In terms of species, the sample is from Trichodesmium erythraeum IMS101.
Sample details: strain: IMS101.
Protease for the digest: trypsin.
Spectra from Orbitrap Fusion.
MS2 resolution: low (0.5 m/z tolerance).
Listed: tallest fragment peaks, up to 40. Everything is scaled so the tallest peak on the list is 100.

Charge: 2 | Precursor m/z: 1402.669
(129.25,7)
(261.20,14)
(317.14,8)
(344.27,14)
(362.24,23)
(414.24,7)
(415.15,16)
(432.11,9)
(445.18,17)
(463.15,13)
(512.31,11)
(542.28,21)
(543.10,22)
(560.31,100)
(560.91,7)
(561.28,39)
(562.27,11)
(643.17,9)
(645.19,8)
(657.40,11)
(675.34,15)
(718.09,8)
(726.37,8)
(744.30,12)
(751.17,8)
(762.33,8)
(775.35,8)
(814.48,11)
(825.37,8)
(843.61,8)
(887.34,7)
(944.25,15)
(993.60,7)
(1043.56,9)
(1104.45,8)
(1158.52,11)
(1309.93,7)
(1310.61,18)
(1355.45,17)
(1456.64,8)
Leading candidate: VDSDLDDTLIDKENQSEIVDPTTNK
Match confidence: 0.90
Modified residues: none | Formula: C116H190N30O50 | Theoretical neutral mass: 2803.3247 Da | Matched intensity: 46% | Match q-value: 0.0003 | Protein: ATP-binding region, ATPase-like (Tery_4127, Q10X89) | Location: 502-526
Marked peaks:
(129.25,7) y1-H2O
(261.20,14) y2
(317.14,8) unknown
(344.27,14) y3-H2O
(362.24,23) y3
(414.24,7) unknown
(415.15,16) unknown
(432.11,9) unknown
(445.18,17) y4-H2O
(463.15,13) y4
(512.31,11) b5-H2O
(542.28,21) y5-H2O
(543.10,22) unknown
(560.31,100) y5
(560.91,7) unknown
(561.28,39) unknown
(562.27,11) unknown
(643.17,9) unknown
(645.19,8) b6
(657.40,11) unknown
(675.34,15) y6
(718.09,8) unknown
(726.37,8) unknown
(744.30,12) unknown
(751.17,8) unknown
(762.33,8) unknown
(775.35,8) unknown
(814.48,11) unknown
(825.37,8) unknown
(843.61,8) unknown
(887.34,7) y8
(944.25,15) unknown
(993.60,7) unknown
(1043.56,9) unknown
(1104.45,8) unknown
(1158.52,11) unknown
(1309.93,7) unknown
(1310.61,18) unknown
(1355.45,17) unknown
(1456.64,8) y13-H2O